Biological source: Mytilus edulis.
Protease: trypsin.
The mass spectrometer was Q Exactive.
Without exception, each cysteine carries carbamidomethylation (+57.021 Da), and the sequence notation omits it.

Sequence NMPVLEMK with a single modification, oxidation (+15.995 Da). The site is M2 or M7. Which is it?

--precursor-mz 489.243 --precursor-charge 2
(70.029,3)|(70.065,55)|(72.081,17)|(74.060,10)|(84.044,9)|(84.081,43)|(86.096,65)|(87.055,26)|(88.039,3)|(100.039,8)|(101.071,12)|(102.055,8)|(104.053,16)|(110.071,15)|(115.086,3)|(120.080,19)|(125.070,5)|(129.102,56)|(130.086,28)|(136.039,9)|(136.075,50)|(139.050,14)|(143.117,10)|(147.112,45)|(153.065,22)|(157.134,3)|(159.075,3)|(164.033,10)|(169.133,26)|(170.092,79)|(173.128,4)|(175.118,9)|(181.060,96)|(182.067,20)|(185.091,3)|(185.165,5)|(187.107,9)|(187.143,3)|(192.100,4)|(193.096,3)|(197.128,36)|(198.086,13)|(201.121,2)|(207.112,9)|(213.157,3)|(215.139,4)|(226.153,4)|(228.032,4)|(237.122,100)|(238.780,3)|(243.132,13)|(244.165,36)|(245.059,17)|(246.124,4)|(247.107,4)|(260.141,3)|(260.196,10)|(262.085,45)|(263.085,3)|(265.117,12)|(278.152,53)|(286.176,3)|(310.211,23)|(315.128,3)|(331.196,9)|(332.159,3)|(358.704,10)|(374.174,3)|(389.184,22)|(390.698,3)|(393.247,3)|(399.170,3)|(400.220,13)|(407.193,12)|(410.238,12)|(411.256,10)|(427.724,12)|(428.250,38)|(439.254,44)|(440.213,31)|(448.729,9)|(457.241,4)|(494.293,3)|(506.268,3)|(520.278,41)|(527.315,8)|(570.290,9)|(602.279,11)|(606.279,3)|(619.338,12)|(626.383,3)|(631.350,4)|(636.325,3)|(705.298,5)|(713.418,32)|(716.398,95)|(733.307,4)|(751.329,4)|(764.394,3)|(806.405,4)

The ions b2 at 262.085, y2 at 278.152 and y6 at 716.398 fit M2 and not M7. NM[+15.9949]PVLEMK, with M2 as the site.

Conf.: very high
Fragment annotation: 147.112 -> y1 | 278.152 -> y2 | 407.193 -> y3 | 520.278 -> y4 | 716.398 -> y6 | 358.704 -> y6^2+ | 262.085 -> b2 | 129.102 -> y1-H2O | 130.086 -> y1-NH3 | 260.141 -> y2-H2O | 389.184 -> y3-H2O | 198.086 -> b2-CH4SO | 245.059 -> b2-NH3 | 87.055 -> a1 | 457.241 -> prec-CH4SO^2+ | 310.211 -> internal PVL | 374.174 -> internal LEM | 439.254 -> internal PVLE | 570.290 -> internal PVLEM | 70.065 -> imm. P | 72.081 -> imm. V | 84.044 -> imm. E-H2O | 84.081 -> imm. K-NH3 | 86.096 -> imm. L/I | 102.055 -> imm. E | 104.053 -> imm. M
Likely also present: TYSVVPSPK [z=2] - 244.165 -> y2 | 265.117 -> b2 | 331.196 -> y3 | 428.250 -> y4 | 527.315 -> y5 | 626.383 -> y6 | 713.418 -> y7